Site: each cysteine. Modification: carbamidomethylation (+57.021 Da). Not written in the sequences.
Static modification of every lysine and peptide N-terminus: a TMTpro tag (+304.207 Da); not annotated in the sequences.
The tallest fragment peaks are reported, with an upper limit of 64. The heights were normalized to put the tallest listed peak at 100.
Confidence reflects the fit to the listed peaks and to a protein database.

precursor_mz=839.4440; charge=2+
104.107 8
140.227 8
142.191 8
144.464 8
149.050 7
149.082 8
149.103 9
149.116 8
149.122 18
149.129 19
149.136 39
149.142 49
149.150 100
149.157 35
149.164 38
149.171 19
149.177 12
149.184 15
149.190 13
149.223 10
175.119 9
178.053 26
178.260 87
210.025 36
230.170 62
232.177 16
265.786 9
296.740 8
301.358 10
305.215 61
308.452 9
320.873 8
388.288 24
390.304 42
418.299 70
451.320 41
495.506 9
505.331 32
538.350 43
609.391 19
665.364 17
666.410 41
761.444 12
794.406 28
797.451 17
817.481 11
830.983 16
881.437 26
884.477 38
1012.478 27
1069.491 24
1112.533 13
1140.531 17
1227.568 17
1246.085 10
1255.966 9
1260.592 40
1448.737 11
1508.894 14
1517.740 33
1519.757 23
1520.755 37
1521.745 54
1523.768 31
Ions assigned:
y1 451.320
y2 538.350
y3 609.391
y4 666.410
y5 797.451
y6 884.477
y9 1260.592
b1 418.299
b2 505.331
b3 665.364
b4 794.406
b5 881.437
b6 1012.478
b7 1069.491
b8 1140.531
b9 1227.568
a1 390.304
cleaved tag 305.215
Candidate: ISCESMGASK, almost certain
Calculated monoisotopic mass: 1676.8723 Da
Precursor error: +0.7 ppm
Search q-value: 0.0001
Residues the ladder does not order: none

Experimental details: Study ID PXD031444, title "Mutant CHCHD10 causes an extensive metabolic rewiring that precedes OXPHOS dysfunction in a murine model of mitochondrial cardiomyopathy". Taxon: Mus musculus. Recorded for this sample: material: heart. The digestion used trypsin. Instrument: Orbitrap Fusion Lumos, HCD.